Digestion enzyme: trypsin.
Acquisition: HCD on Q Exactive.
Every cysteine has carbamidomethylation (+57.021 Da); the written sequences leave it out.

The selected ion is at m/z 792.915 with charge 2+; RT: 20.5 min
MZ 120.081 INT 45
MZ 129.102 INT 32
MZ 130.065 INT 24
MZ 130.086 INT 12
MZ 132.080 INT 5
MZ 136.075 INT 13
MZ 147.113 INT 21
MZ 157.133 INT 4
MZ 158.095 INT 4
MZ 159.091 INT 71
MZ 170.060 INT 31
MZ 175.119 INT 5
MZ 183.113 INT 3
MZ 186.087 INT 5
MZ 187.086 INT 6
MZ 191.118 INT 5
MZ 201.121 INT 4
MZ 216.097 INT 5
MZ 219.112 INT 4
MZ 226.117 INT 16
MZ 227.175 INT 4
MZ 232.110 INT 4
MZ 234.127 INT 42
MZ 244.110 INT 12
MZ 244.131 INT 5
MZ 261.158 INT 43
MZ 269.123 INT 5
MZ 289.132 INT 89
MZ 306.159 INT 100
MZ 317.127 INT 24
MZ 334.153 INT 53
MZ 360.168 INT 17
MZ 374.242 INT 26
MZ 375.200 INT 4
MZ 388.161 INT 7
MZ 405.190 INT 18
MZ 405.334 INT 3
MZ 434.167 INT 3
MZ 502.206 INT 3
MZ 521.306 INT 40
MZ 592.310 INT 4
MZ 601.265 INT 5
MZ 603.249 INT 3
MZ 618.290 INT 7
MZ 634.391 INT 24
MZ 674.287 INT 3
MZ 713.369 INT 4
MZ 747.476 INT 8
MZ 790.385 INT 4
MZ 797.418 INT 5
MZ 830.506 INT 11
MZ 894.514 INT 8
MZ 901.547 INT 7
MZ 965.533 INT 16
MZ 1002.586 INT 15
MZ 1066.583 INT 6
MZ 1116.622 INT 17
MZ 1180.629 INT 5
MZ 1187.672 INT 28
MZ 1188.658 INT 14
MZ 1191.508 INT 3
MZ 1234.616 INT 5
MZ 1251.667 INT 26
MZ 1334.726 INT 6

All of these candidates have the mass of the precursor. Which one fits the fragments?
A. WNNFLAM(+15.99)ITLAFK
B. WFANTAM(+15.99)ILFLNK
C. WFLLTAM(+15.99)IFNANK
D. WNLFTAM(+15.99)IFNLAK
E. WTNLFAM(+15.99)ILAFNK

Choice B (WFANTAM(+15.99)ILFLNK). Count of matched b and y ions: 1 for A, 13 for B, 4 for C, 1 for D and 2 for E.

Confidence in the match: very high, 99%
Assignments: 120.081: imm F, 129.102: y_1-H2O, 130.086: y_1-NH3, 147.113: y_1, 159.091: imm W, 186.087: internal AN, 191.118: internal FA-CO, 216.097: internal NT, 219.112: internal FA, 227.175: internal IL, 244.131: y_2-NH3, 261.158: y_2, 306.159: a_2, 334.153: b_2, 374.242: y_3, 375.200: internal FLN, 405.190: b_3, 434.167: internal NTAM(+15.99), 502.206: b_4-NH3, 521.306: y_4, 603.249: b_5-NH3, 634.391: y_5, 674.287: b_6-NH3, 747.476: y_6, 830.506: y_7-CH4SO, 894.514: y_7, 901.547: y_8-CH4SO, 965.533: y_8, 1066.583: y_9, 1180.629: y_10, 1187.672: y_11-CH4SO, 1251.667: y_11